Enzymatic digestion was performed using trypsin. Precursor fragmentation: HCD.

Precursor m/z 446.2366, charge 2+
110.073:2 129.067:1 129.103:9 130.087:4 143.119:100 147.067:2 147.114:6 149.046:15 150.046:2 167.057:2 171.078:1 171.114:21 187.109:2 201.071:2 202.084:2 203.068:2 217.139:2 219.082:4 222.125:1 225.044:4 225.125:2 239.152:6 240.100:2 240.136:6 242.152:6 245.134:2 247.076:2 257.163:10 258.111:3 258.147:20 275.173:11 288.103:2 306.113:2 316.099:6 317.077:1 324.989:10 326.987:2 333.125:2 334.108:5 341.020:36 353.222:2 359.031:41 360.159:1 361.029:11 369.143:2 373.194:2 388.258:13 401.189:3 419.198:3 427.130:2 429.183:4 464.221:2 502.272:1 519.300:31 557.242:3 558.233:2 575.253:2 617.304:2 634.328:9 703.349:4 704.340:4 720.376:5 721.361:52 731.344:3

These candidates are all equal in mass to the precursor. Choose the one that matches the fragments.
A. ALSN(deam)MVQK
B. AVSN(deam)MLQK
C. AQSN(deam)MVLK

Choose B, AVSN(deam)MLQK. Matched ions (b and y): 3 for A, 9 for B and 1 for C.

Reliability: almost certain
Annotated peaks:
- 129.103: y(1)-H2O
- 130.087: y(1)-NH3
- 143.119: a(2)
- 147.114: y(1)
- 171.114: b(2)
- 187.109: int. VS
- 203.068: int. SN(deam)
- 217.139: int. ML-CO
- 219.082: int. N(deam)M-CO
- 240.136: b(3)-H2O
- 242.152: int. LQ
- 245.134: int. ML
- 247.076: int. N(deam)M
- 257.163: y(2)-H2O
- 258.147: b(3)
- 275.173: y(2)
- 316.099: int. SN(deam)M-H2O
- 334.108: int. SN(deam)M
- 360.159: int. N(deam)ML
- 373.194: int. MLQ
- 388.258: y(3)
- 502.272: y(4)-NH3
- 519.300: y(4)
- 617.304: b(6)
- 634.328: y(5)
- 703.349: y(6)-H2O
- 704.340: y(6)-NH3
- 721.361: y(6)